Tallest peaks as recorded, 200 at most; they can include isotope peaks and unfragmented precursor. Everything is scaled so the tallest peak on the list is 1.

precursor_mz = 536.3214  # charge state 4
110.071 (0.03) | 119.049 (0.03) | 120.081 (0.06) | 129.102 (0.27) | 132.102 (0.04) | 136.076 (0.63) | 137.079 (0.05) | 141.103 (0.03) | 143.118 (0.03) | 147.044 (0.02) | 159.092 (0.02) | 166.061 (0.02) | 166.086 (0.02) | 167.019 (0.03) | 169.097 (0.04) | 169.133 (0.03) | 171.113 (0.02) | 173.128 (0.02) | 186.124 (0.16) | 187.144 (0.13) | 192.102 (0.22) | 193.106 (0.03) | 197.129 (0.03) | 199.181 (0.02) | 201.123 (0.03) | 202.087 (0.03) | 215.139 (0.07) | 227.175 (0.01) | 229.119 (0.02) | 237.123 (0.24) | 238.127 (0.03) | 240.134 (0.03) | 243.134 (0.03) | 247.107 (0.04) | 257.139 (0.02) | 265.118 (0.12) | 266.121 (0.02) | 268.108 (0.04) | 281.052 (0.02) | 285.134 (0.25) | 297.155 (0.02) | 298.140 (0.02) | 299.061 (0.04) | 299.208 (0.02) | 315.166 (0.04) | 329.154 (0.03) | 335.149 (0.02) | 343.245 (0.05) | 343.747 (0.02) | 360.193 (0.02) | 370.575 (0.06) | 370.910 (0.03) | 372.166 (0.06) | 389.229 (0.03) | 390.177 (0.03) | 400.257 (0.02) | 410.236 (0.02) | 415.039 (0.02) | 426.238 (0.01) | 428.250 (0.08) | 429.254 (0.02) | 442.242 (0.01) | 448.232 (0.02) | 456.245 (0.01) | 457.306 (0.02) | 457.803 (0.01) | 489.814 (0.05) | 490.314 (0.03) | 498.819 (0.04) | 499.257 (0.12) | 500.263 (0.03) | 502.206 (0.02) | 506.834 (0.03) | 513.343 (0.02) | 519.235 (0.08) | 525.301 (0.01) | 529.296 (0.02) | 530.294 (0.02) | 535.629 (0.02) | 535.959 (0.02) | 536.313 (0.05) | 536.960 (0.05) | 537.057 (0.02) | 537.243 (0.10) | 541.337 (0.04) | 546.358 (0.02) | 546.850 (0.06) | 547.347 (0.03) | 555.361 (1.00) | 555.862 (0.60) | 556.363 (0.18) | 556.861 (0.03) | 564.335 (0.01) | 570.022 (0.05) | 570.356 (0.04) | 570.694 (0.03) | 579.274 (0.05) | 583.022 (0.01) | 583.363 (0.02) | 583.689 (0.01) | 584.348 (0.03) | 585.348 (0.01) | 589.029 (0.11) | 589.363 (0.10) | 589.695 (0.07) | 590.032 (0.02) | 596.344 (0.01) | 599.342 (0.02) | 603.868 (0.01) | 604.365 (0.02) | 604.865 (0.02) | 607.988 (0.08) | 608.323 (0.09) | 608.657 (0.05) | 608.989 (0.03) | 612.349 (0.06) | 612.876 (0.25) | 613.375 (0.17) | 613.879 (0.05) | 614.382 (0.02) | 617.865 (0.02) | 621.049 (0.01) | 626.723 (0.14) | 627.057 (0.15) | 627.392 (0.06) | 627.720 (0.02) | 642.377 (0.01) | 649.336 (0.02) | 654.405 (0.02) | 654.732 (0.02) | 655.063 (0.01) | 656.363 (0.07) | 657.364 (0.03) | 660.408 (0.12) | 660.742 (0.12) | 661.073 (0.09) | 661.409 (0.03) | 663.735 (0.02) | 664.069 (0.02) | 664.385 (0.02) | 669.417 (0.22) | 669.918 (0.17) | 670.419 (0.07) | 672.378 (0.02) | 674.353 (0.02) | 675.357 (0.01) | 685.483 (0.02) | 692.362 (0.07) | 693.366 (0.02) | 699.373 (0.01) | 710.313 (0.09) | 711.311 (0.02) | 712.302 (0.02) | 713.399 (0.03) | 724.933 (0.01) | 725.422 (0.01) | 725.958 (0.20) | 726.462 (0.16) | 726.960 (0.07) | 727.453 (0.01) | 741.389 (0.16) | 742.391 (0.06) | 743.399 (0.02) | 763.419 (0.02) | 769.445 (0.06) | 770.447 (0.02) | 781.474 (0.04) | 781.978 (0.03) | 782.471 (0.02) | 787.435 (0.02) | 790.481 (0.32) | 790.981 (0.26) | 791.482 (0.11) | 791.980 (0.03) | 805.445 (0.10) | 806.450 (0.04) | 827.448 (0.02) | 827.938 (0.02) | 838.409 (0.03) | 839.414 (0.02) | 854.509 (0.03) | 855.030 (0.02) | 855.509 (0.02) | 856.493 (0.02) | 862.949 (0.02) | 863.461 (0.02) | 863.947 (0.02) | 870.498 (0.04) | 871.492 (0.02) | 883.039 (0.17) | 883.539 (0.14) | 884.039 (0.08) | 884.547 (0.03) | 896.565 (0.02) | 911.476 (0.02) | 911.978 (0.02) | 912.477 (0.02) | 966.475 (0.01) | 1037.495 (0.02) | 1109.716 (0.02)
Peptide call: YTIGKEIIDPVLDRIRKL 99%
Modified residues: none; Elemental formula: C98H168N26O27; Precursor error: -0.3 ppm; Intensity explained: 67%; Cleavages seen: 13 of 17; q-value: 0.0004; Species: Homo sapiens; Observed mass: 2141.256 Da; Residues the ladder does not order: L12-D13, R14-K17
Interpreted peaks: 555.361 [y9^2+]; 136.076 [imm(Y)]; 555.862 [y9^2+ isotope]; 790.481 [y13^2+]; 790.981 [y13^2+ isotope]; 612.876 [y10^2+]; 237.123 [a2]; 669.417 [y11^2+]; 725.958 [y12^2+]; 556.363 [y9^2+ 2nd isotope]; 613.375 [y10^2+ isotope]; 883.039 [y15^2+]; 669.918 [y11^2+ isotope]; 726.462 [y12^2+ isotope]; 186.124 [int. GK]; 627.057 [y16^3+ isotope]; 883.539 [y15^2+ isotope]; 626.723 [y16^3+]; 187.144 [int. TI-CO]; 660.408 [y17^3+]; 660.742 [y17^3+ isotope]; 265.118 [b2]; 791.482 [y13^2+ 2nd isotope]; 589.029 [y15^3+]; 589.363 [y15^3+ isotope]; 805.445 [b7]; 661.073 [y17^3+ 2nd isotope]; 428.250 [int. IGKE]; 884.039 [y15^2+ 2nd isotope]; 726.960 [y12^2+ 2nd isotope]; 670.419 [y11^2+ 2nd isotope]; 215.139 [int. TI]; 692.362 [b6]; 589.695 [y15^3+ 2nd isotope]; 370.575 [y9^3+]; 546.850 [y9-NH3^2+]; 627.392 [y16^3+ 2nd isotope]; 343.245 [y5^2+]; 570.022 [y14^3+]; 137.079 [imm(Y) isotope]; 613.879 [y10^2+ 2nd isotope]; 570.356 [y14^3+ isotope]; 315.166 [int. GKE]; 132.102 [y1]; 806.450 [b7 isotope]; 247.107 [b2-H2O]; 781.474 [y13-H2O^2+]; 781.978 [y13-H2O^2+ isotope]; 169.133 [int. PV-CO]; 506.834 [y8^2+]; 791.980 [y13^2+ 3rd isotope]; 197.129 [int. PV]; 661.409 [y17^3+ 3rd isotope]; 201.123 [int. ID-CO]; 556.861 [y9^2+ 3rd isotope]; 570.694 [y14^3+ 2nd isotope]; 143.118 [int. IG-CO]; 547.347 [y9-NH3^2+ isotope]; 370.910 [y9^3+ isotope]; 243.134 [int. EI]; 884.547 [y15^2+ 3rd isotope]; 238.127 [a2 isotope]; 299.208 [int. IGK]; 614.382 [y10^2+ 3rd isotope]; 604.365 [y10-NH3^2+]; 199.181 [int. II-CO]; 429.254 [int. IGKE isotope]; 400.257 [int. TIGK]; 674.353 [b6-H2O]; 1109.716 [y9]; 627.720 [y16^3+ 3rd isotope]; 693.366 [b6 isotope]; 604.865 [y10-NH3^2+ isotope]; 457.306 [y7^2+]; 297.155 [int. GKE-H2O]; 360.193 [b3-H2O]; 546.358 [y9-H2O^2+]; 266.121 [b2 isotope]; 685.483 [y5]; 787.435 [b7-H2O]; 896.565 [y7-NH3]; 229.119 [int. ID]; 590.032 [y15^3+ 3rd isotope]; 171.113 [int. IG]; 343.747 [y5^2+ isotope]; 227.175 [int. II]; 457.803 [y7^2+ isotope]; 603.868 [y10-H2O^2+]; 675.357 [b6-H2O isotope]

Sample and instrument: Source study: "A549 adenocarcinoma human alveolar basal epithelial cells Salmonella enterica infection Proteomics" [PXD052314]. Organisms in this study: Escherichia coli and Homo sapiens. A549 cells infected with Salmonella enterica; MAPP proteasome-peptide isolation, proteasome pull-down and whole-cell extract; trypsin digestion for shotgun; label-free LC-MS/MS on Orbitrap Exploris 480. The sample: strain: A549; material: cells. These peptides were analyzed without prior protease digestion. MS instrument: Orbitrap Exploris 480 | fragmentation: HCD.